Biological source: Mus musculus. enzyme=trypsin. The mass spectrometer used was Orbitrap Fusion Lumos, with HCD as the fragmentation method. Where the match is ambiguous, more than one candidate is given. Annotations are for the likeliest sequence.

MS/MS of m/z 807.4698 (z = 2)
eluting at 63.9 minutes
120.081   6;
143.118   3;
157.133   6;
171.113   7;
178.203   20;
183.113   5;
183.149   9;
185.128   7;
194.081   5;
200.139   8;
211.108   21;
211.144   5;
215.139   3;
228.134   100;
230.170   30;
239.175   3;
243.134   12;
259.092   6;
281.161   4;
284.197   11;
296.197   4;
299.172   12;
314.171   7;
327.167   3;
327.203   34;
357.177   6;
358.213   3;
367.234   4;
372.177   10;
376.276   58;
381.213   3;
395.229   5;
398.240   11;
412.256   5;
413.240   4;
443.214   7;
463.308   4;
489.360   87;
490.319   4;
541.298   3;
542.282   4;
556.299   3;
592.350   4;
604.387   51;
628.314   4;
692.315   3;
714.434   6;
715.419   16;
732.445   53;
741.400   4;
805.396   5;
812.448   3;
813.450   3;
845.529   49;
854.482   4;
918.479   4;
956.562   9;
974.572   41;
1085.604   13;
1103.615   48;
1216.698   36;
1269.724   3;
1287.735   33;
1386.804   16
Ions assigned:
int(VA-CO) 143.118
int(AL-CO) 157.133
int(VA) 171.113
int(AL) 185.128
a2 200.139
b2-NH3 211.108
int(LE-CO) 215.139
b2 228.134
tag ion 230.170
int(LE) 243.134
int(EE) 259.092
int(VAL) 284.197
int(QVA) 299.172
int(ALE) 314.171
b3 327.203
int(LQD) 357.177
int(LEE) 372.177
y1 376.276
b4-NH3 381.213
b4 398.240
int(QVAL) 412.256
int(VALE) 413.240
int(ALEE) 443.214
y2 489.360
y3 604.387
y4-H2O 714.434
y4-NH3 715.419
y4 732.445
y5 845.529
y6-H2O 956.562
y6 974.572
y7-H2O 1085.604
y7 1103.615
y8 1216.698
y9-H2O 1269.724
y9 1287.735
y10 1386.804
Plausible peptides: {"VQVALEELQDLK(+229.16)": "confident, 99%"}
Theoretical neutral mass: 1612.9239 Da
Error: +0.7 ppm
Matched intensity: 87%
Protein's organism: Mus musculus
Order taken from the database: V1-Q2